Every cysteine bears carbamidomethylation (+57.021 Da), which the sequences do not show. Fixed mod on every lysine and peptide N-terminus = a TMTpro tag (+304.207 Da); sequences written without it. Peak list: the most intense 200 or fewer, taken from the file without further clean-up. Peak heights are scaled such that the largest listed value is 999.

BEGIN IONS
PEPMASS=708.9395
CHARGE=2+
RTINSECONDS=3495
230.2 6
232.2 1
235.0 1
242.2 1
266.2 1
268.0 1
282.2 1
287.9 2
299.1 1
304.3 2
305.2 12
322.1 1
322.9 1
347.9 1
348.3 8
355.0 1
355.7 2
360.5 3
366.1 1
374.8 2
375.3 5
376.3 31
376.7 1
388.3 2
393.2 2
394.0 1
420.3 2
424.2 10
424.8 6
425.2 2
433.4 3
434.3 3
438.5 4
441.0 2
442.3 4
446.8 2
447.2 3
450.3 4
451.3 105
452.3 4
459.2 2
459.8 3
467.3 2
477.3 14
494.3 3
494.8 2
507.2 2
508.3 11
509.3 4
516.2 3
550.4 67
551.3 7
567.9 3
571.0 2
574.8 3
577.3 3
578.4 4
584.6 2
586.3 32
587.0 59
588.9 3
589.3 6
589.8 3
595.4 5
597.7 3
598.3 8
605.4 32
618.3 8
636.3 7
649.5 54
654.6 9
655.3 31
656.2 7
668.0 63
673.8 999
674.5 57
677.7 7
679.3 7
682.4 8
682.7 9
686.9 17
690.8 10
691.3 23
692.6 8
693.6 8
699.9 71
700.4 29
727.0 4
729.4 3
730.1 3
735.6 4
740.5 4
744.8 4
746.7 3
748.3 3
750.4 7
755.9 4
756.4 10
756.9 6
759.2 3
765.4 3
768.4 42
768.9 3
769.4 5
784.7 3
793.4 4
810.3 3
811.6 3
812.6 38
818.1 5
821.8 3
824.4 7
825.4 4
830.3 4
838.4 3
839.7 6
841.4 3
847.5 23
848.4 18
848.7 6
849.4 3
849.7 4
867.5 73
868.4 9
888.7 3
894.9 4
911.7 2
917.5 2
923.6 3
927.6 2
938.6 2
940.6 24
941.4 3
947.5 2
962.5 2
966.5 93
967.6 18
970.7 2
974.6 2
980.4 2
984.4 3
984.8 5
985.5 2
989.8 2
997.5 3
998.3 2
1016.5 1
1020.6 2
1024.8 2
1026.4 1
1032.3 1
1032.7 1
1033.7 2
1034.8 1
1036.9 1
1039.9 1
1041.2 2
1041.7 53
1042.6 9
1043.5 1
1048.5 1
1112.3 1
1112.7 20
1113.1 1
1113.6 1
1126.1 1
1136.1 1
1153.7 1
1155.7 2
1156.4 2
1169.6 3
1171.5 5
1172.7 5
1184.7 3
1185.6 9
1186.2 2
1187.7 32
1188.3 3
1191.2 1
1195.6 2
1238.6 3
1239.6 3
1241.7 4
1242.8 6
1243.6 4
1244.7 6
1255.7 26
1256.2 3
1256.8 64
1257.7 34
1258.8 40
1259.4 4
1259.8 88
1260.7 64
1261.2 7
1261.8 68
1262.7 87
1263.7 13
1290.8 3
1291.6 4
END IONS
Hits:
1) ATQYVVK - near certain
Theoretical neutral mass: 1415.8633 Da
Precursor error: +0.8 ppm
Share of listed intensity explained: 23%
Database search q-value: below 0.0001
Neutral mass: 1415.864 Da
Peaks accounted for: 451.3 = y1; 550.4 = y2; 649.5 = y3; 812.6 = y4; 940.6 = y5; 1041.7 = y6; 376.3 = b1; 605.4 = b3; 768.4 = b4; 867.5 = b5; 966.5 = b6; 699.9 = p-H2O++; 452.3 = y1 M+1; 551.3 = y2 M+1; 868.4 = b5 M+1; 941.4 = y5 M+1; 967.6 = b6 M+1; 1042.6 = y6 M+1

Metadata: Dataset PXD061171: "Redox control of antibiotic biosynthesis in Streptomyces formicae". Sample organism: Streptomyces formicae. Sample conditions: material: whole-cell biomass; medium: SFM agar; time: 5 days growth. Digestion of the proteins employed trypsin. The spectra come from Orbitrap Eclipse, and fragmentation was by CID. Fragment masses are of low resolution, good to about 0.5 m/z.